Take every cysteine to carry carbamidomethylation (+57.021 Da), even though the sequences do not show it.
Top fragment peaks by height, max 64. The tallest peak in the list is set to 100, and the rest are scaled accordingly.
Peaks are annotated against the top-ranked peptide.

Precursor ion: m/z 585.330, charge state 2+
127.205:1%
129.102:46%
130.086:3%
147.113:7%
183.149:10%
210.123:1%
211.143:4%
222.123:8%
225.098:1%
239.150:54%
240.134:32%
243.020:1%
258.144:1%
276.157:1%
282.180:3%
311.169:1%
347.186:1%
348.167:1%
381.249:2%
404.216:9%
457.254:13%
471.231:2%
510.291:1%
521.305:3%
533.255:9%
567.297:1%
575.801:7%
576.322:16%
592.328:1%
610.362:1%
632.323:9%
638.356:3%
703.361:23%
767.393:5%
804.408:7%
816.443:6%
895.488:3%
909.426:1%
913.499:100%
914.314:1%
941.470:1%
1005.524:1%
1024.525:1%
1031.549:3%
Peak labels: y1 at 147.113, y2 at 276.157, y4 at 404.216, y5 at 533.255, y6 at 632.323, y7 at 703.361, y8 at 816.443, y9 at 913.499, y9^2 at 457.254, y10^2 at 521.305, y1-H2O at 129.102, y1-NH3 at 130.086, y2-H2O at 258.144, y9-H2O at 895.488, b2-H2O at 239.150, b2-NH3 at 240.134, b10-H2O at 1005.524, p-H2O^2 at 576.322, internal-PI-CO at 183.149, internal-PI at 211.143, internal-PIA at 282.180, internal-PIAV at 381.249, internal-PIAVE at 510.291
Interpretation: QKPIAVEGAEK
Estimated probability: 99%
Alternative assignments: none close
Formula: C51H88N14O17 | Monoisotopic mass: 1168.6452 Da | Intensity explained: 87% | Backbone bonds with an ion: 9 of 10 | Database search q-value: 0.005 | Neutral mass: 1168.645 Da | Order not fixed by the main ion series: G8-A9

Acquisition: Digestion protease: trypsin. MS2 fragmentation method: HCD.